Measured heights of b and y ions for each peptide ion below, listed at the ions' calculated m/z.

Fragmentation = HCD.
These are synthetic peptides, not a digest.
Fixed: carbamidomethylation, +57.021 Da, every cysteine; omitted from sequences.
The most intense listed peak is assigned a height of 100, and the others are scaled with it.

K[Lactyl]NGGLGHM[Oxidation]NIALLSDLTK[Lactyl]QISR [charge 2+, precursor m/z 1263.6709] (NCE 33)
175.119	22.0 y1
262.151	13.5 y2
315.166	7.6 b2
375.235	10.2 y3
429.209	9.8 b4
503.294	23.3 y4
703.410	12.7 y5
736.374	23.1 b7
804.457	20.2 y6
917.541	36.3 y7
1032.568	15.0 y8
1110.536	11.4 b10
1119.600	53.6 y9
1232.684	100.0 y10
1345.769	34.0 y11
1416.806	69.9 y12
1529.890	10.7 y13
1643.933	26.0 y14

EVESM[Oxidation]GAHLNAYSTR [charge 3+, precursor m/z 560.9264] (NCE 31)
175.119	77.9 y1
182.103	3.2 y3 2+
229.118	38.7 b2
263.635	4.1 y4 2+
276.167	7.7 y2
358.161	11.0 b3
363.199	37.2 y3
412.717	3.7 y7 2+
481.246	38.7 y8 2+
516.765	7.5 y9 2+
526.262	54.2 y4
545.275	88.3 y10 2+
597.299	45.3 y5
618.793	63.4 y11 2+
662.309	100.0 y12 2+
711.342	88.4 y6
720.287	0.6 b7
726.830	66.6 y13 2+
776.365	2.3 y14 2+
824.426	56.4 y7
961.485	40.4 y8
1032.522	2.9 y9
1089.544	15.7 y10
1155.510	0.5 b11
1323.611	2.6 y12

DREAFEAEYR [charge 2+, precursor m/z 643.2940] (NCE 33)
175.119	100.0 y1
338.182	62.1 y2
538.262	12.9 y4
585.781	73.6 y9 2+
748.326	12.6 b6
814.373	9.9 y6
819.363	12.6 b7
885.410	14.3 y7
948.406	51.2 b8
1014.453	17.7 y8